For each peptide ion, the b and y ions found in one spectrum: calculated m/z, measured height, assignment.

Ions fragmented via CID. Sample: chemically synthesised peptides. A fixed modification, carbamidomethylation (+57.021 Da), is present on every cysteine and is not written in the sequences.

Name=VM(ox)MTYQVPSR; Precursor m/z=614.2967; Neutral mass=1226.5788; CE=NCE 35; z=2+
                  m/z    Relative intensity            assignment
              175.119                     1                    y1
              247.111                    21                    b2
              262.151                     1                    y2
              359.204                   100                    y3
              375.201                     1                  y6++
              378.152                    10                    b3
              458.272                    26                    y4
              479.199                    13                    b4
              491.245                     6                  y8++
              564.762                    14                  y9++
              586.331                    29                    y5
              642.263                     9                    b5
              749.394                    29                    y6
              770.321                    14                    b6
              850.442                    36                    y7
              869.390                    65                    b7
              966.442                     1                    b8
              981.482                   100                    y8
             1053.474                     2                    b9
             1128.518                     1                    y9

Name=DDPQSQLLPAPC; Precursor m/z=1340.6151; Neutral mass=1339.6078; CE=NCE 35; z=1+
                  m/z    Relative intensity            assignment
              444.191                     5                    y4
              456.173                     1                    b4
              543.205                     1                    b5
              557.275                     6                    y5
              670.359                     2                    y6
              671.263                     1                    b6
              784.347                     8                    b7
              798.418                     1                    y7
              885.450                     1                    y8
              897.431                   100                    b8
              994.484                     2                    b9
             1013.508                     1                    y9
             1065.521                    41                   b10
             1110.561                     7                   y10
             1162.574                     1                   b11
             1225.588                     1                   y11

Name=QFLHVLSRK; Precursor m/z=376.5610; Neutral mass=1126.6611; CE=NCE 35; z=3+
                  m/z    Relative intensity            assignment
              147.113                     2                    y1
              152.111                     1                  y2++
              195.627                     2                  y3++
              252.169                     8                  y4++
              263.642                     2                  b4++
              276.134                     9                    b2
              301.703                   100                  y5++
              303.214                     3                    y2
              313.176                    10                  b5++
              370.232                    15                  y6++
              389.218                     1                    b3
              390.246                    48                    y3
              413.235                     1                  b7++
              426.774                    78                  y7++
              491.285                   100                  b8++
              500.309                    48                  y8++
              503.330                    74                    y4
              526.277                     9                    b4
              602.398                    12                    y5
              625.346                     1                    b5
              738.430                     1                    b6
              739.457                     1                    y6

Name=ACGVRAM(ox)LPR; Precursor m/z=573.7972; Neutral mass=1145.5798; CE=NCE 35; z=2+
                  m/z    Relative intensity            assignment
              175.119                    22                    y1
              232.075                    14                    b2
              272.172                    31                    y2
              289.096                    27                    b3
              302.168                     1                  y5++
              308.155                     3                  b6++
              380.218                     9                  y6++
              381.673                     5                  b7++
              385.256                    18                    y3
              388.165                    12                    b4
              429.753                     8                  y7++
              438.215                    12                  b8++
              458.263                    26                  y8++
              486.741                    25                  b9++
              532.291                    35                    y4
              538.279                    36                  y9++
              544.266                   100                    b5
              603.328                    38                    y5
              615.303                    11                    b6
              759.429                    10                    y6
              762.339                    23                    b7
              858.498                    11                    y7
              875.423                    65                    b8
              915.519                     4                    y8
              972.475                    33                    b9
             1075.550                     1                    y9

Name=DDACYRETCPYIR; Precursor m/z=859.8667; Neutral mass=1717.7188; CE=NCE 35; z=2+
                  m/z    Relative intensity            assignment
              288.203                     1                    y2
              302.098                     1                    b3
              391.150                     1                  b6++
              451.266                     1                    y3
              462.129                     1                    b4
              506.195                     1                  b8++
              547.774                     1                  y8++
              548.319                     5                    y4
              625.192                     1                    b5
              629.306                     3                  y9++
              634.737                     1                 b10++
              708.350                     2                    y5
              709.321                     1                 y10++
              716.269                     1                 b11++
              744.840                   100                 y11++
              772.811                     2                 b12++
              781.293                     5                    b6
              802.353                    66                 y12++
              809.397                     7                    y6
              910.336                     1                    b7
              938.440                     4                    y7
             1011.384                     1                    b8
             1094.541                     1                    y8
             1171.414                     3                    b9
             1257.604                     1                    y9
             1268.467                     1                   b10
             1417.635                     1                   y10
             1431.530                     2                   b11
             1544.615                     3                   b12

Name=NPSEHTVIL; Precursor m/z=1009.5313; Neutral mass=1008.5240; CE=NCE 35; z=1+
                  m/z    Relative intensity            assignment
              299.135                     1                    b3
              428.178                     1                    b4
              445.302                     1                    y4
              565.237                     8                    b5
              582.361                     8                    y5
              666.284                    17                    b6
              711.404                     4                    y6
              765.353                    65                    b7
              798.436                     5                    y7
              878.437                   100                    b8
              895.488                     6                    y8

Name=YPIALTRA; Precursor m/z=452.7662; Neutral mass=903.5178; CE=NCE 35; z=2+
                  m/z    Relative intensity            assignment
              230.648                     1                  y4++
              246.156                     2                    y2
              261.123                    20                    b2
              266.166                     1                  y5++
              322.708                     6                  y6++
              347.204                    14                    y3
              371.235                   100                  y7++
              374.207                    15                    b3
              408.242                    17                  b7++
              445.245                     6                    b4
              460.288                    32                    y4
              531.325                    81                    y5
              558.329                     4                    b5
              644.409                    60                    y6
              659.376                     1                    b6
              741.462                    10                    y7
              815.477                     1                    b7

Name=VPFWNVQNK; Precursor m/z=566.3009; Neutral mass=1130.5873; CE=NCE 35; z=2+
                  m/z    Relative intensity            assignment
              197.128                     4                    b2
              261.156                     2                    y2
              344.197                     3                    b3
              389.214                     3                    y3
              394.706                     1                  y6++
              468.240                    10                  y7++
              488.283                     3                    y4
              516.767                   100                  y8++
              530.276                     3                    b4
              602.326                    12                    y5
              644.319                     3                    b5
              743.388                     3                    b6
              788.405                    17                    y6
              871.446                     4                    b7
              935.473                    21                    y7
              985.489                     2                    b8
             1032.526                     5                    y8

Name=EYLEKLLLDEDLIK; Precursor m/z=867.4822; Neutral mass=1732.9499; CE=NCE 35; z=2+
                  m/z    Relative intensity            assignment
              260.197                     3                    y2
              293.113                     6                    b2
              373.281                    16                    y3
              406.197                     5                    b3
              445.255                     1                  b7++
              488.308                    14                    y4
              501.797                     1                  b8++
              535.240                    10                    b4
              536.318                     3                  y9++
              559.311                     1                  b9++
              600.366                     8                 y10++
              617.350                    50                    y5
              623.832                     1                 b10++
              663.335                    10                    b5
              664.887                     8                 y11++
              681.345                     8                 b11++
              721.429                    29                 y12++
              732.377                    65                    y6
              737.887                     2                 b12++
              776.419                    43                    b6
              794.429                     2                 b13++
              802.961                    40                 y13++
              845.461                    80                    y7
              889.503                    26                    b7
              958.546                   100                    y8
             1002.587                    30                    b8
             1071.630                    89                    y9
             1117.614                    32                    b9
             1199.725                    33                   y10
             1246.656                     6                   b10
             1328.767                    18                   y11
             1361.683                    24                   b11
             1441.851                     5                   y12
             1474.768                    12                   b12
             1587.852                    15                   b13

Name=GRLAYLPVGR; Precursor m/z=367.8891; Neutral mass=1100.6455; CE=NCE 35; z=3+
                  m/z    Relative intensity            assignment
              116.574                     1                  y2++
              164.111                     1                  b3++
              166.108                     1                  y3++
              175.119                     1                    y1
              199.629                     1                  b4++
              214.634                    54                  y4++
              232.140                     3                    y2
              271.176                     3                  y5++
              281.161                     1                  b5++
              327.214                     1                    b3
              331.209                     4                    y3
              337.703                   100                  b6++
              386.229                     3                  b7++
              388.227                     1                  y7++
              398.251                     1                    b4
              428.262                    61                    y4
              435.763                     3                  b8++
              444.769                     1                  y8++
              464.274                     1                  b9++
              522.819                     1                  y9++
              541.346                     1                    y5
              561.314                     6                    b5
              674.398                    22                    b6
              704.409                     1                    y6
              775.446                     1                    y7

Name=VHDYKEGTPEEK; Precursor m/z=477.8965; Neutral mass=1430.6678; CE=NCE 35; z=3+
                  m/z    Relative intensity            assignment
              147.113                     3                    y1
              237.135                    38                    b2
              251.629                     4                  y4++
              258.116                    15                  b4++
              276.155                    18                    y2
              302.153                     1                  y5++
              322.164                     3                  b5++
              330.664                     1                  y6++
              352.162                    33                    b3
              386.685                     8                  b6++
              395.185                     1                  y7++
              405.198                     1                    y3
              415.196                     3                  b7++
              459.232                     8                  y8++
              465.719                    26                  b8++
              502.251                    24                    y4
              514.246                     1                  b9++
              515.225                     6                    b4
              540.764                    45                  y9++
              578.767                    48                 b10++
              598.278                   100                 y10++
              603.298                     4                    y5
              643.288                    30                 b11++
              643.320                    30                    b5
              660.320                    21                    y6
              666.807                    24                 y11++
              772.362                     2                    b6
              789.362                    10                    y7
              829.384                     1                    b7
              917.457                     1                    y8
              930.432                     3                    b8
             1080.521                     1                    y9

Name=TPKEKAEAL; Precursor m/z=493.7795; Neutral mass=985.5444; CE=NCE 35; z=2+
                  m/z    Relative intensity            assignment
              199.108                     6                    b2
              203.139                     9                    y2
              228.626                     1                  b4++
              266.160                     1                  y5++
              292.674                     1                  b5++
              327.203                     4                    b3
              328.192                     3                  b6++
              330.682                     1                  y6++
              332.182                     1                    y3
              392.714                    15                  b7++
              394.729                   100                  y7++
              403.219                     1                    y4
              428.232                    65                  b8++
              443.256                    41                  y8++
              456.245                     3                    b4
              531.314                     7                    y5
              584.340                     4                    b5
              655.377                     5                    b6
              660.356                    16                    y6
              784.420                    11                    b7
              788.451                    15                    y7
              855.457                     4                    b8
              885.504                     1                    y8

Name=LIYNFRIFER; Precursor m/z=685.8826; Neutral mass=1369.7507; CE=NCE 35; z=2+
                  m/z    Relative intensity            assignment
              227.175                    12                    b2
              304.162                     8                    y2
              360.711                     1                  y5++
              390.239                     3                    b3
              404.229                     1                  b6++
              434.245                    11                  y6++
              451.230                    21                    y3
              491.267                     6                  y7++
              504.282                     4                    b4
              534.305                     3                  b8++
              564.314                    64                    y4
              572.799                    41                  y8++
              629.341                     9                  y9++
              651.350                     7                    b5
              720.415                     2                    y5
              807.451                    27                    b6
              867.484                     4                    y6
              920.535                    10                    b7
              981.526                     3                    y7
             1067.604                    16                    b8
             1144.590                     5                    y8
             1196.646                   100                    b9